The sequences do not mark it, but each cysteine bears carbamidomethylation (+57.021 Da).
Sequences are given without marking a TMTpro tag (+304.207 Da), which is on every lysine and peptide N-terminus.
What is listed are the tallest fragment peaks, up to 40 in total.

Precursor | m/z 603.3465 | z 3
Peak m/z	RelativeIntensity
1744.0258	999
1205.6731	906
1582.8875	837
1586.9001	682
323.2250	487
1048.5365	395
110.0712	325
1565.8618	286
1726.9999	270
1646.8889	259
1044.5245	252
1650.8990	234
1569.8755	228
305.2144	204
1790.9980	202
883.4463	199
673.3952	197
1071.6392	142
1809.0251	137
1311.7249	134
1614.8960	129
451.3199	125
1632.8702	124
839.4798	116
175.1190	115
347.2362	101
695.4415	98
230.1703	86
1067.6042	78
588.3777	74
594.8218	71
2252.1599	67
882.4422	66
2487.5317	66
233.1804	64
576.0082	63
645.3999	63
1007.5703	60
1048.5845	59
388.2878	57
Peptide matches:
#1 RPDM(+15.99)HRPFK - probable
Chemical formula: C68[13C]14H132N20[15N]4O19S
Monoisotopic mass: 1807.0172 Da
Explained intensity: 13%
Precursor neutral mass: 1807.018 Da
Residues whose order the peaks leave open: R1-D3, M4-R6, P7-F8
Fragment annotation: imm. H = 110.07; whole tag = 305.21; y(1) = 451.32; a(3) = 645.40; b(3) = 673.40; y(3) = 695.44; y(6)-64 = 1071.64

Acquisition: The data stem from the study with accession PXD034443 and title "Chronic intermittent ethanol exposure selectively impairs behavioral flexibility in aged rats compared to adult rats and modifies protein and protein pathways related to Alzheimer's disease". The origin of the sample is Rattus norvegicus. The digestion used trypsin. These spectra were measured on Q Exactive HF.